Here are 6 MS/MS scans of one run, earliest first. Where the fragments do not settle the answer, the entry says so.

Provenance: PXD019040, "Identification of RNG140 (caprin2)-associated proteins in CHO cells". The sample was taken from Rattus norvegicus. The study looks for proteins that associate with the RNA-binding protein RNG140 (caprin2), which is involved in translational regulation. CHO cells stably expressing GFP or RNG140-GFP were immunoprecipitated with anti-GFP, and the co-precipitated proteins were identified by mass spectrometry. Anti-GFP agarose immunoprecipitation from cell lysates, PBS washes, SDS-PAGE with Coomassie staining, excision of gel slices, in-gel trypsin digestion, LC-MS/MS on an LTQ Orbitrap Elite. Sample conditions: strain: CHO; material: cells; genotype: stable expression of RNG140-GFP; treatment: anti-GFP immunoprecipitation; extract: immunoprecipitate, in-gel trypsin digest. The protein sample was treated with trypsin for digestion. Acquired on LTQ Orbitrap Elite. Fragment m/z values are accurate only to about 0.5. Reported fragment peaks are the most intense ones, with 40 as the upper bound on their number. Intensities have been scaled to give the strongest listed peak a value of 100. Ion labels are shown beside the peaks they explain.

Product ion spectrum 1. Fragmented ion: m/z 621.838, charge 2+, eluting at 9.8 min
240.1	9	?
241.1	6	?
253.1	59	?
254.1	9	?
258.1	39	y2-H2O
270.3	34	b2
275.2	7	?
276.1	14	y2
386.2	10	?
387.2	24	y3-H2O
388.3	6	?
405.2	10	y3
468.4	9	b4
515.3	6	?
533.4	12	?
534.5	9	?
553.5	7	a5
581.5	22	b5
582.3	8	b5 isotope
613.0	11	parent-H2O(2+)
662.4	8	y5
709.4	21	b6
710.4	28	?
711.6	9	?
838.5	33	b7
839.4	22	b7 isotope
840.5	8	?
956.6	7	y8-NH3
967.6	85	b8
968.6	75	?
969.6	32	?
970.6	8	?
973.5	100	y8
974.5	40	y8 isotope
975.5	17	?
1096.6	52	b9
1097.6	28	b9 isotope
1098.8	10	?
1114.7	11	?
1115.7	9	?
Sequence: LRPTLQEEQ[Deamidated]K, possible; LRPTLQ[Deamidated]EEQK, possible
Too few site-determining ions to place the modification firmly.
Taxon: Rattus norvegicus

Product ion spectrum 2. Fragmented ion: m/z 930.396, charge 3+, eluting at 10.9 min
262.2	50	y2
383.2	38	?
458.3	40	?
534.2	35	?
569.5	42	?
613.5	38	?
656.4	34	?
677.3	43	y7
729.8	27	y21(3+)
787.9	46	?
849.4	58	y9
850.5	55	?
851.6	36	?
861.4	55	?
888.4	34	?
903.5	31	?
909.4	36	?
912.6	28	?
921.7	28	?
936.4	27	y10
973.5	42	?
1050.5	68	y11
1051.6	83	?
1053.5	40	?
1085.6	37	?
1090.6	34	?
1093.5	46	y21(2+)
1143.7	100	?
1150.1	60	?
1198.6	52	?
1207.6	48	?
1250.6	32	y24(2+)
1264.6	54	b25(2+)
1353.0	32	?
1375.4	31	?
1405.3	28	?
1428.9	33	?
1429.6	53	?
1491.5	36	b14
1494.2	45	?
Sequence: SDSSQVSSPERDSETFNSGDSGVGDSR, probable
PTMs: none | Chemical formula: C108H169N35O52 | Cleavages seen: 8 of 26 | Taxon: Rattus norvegicus | Cleavage: one end was not made by the enzyme | Residues the ladder does not order: S1-S3, S4-V6, S7-E14, T15-F16, G19-D20, S21-D25, S26-R27

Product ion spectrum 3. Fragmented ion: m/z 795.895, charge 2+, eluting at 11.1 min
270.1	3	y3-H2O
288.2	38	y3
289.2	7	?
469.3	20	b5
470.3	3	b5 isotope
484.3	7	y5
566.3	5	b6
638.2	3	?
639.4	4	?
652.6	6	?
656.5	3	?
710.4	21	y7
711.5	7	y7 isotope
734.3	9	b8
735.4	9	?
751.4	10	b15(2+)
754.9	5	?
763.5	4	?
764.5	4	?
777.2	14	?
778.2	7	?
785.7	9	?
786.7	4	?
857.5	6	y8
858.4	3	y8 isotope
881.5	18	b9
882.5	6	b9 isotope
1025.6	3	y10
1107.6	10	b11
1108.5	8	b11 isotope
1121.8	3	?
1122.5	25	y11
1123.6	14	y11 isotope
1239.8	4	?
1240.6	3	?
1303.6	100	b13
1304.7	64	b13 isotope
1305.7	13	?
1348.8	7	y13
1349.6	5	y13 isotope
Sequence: GGKPEPPAM[Oxidation]PQ[Deamidated]PVPTA, probable
PTMs: oxidation on M9 and deamidation on Q11 | Chemical formula: C70H111N17O23S | Cleavages seen: 8 of 15 | Taxon: Rattus norvegicus | Residues the ladder does not order: G1-K3, P4-E5, P7-A8, P10-Q11, P12-V13, P14-T15

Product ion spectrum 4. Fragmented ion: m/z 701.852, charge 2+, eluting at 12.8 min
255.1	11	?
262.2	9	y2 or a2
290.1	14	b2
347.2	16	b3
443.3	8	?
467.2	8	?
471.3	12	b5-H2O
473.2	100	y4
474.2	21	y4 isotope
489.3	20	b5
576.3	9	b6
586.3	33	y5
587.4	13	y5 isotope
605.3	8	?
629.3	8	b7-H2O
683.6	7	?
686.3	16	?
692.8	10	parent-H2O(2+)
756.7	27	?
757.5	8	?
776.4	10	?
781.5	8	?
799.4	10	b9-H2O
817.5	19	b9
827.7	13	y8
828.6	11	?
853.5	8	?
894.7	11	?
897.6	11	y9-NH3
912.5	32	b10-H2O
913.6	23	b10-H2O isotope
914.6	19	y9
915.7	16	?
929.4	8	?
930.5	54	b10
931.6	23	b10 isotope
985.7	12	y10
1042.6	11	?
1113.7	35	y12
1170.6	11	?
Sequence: SW[Oxidation]GAASAGLLPNDK, likely

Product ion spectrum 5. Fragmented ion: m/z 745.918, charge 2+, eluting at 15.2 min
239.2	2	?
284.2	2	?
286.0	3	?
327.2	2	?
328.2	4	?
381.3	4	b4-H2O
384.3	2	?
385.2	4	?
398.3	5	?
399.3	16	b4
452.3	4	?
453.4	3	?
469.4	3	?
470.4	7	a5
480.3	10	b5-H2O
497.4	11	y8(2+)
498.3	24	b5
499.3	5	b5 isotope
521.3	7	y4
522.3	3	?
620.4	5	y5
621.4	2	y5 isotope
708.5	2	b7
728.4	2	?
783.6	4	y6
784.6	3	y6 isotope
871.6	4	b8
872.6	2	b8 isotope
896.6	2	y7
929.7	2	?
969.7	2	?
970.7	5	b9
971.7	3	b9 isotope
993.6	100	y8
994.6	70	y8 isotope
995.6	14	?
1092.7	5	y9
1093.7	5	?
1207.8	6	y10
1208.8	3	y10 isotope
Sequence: LAVN[Deamidated]VPLYVNLM[Oxidation]K, confident
PTMs: deamidation on N4 and oxidation on M12 | Chemical formula: C69H115N15O19S | Cleavages seen: 7 of 12 | Residues the ladder does not order: L1-V3, N10-K13

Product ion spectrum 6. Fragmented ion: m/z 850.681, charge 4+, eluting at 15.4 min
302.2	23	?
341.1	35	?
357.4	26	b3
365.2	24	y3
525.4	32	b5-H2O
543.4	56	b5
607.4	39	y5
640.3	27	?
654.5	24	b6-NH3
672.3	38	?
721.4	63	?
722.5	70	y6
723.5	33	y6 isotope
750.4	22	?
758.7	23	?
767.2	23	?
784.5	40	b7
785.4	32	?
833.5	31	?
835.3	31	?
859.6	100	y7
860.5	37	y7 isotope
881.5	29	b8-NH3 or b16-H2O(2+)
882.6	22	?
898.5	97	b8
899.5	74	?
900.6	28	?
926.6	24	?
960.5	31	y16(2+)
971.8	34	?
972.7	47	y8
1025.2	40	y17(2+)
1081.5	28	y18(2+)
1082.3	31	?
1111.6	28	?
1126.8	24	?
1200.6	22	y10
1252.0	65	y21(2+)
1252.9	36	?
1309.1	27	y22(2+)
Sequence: LKN[Deamidated]GEQLNPDQLEAVEKYEEVLHN[Deamidated]LEFAK, likely; LKNGEQ[Deamidated]LNPDQLEAVEKYEEVLHN[Deamidated]LEFAK, unlikely
Too few site-determining ions to place the modification firmly.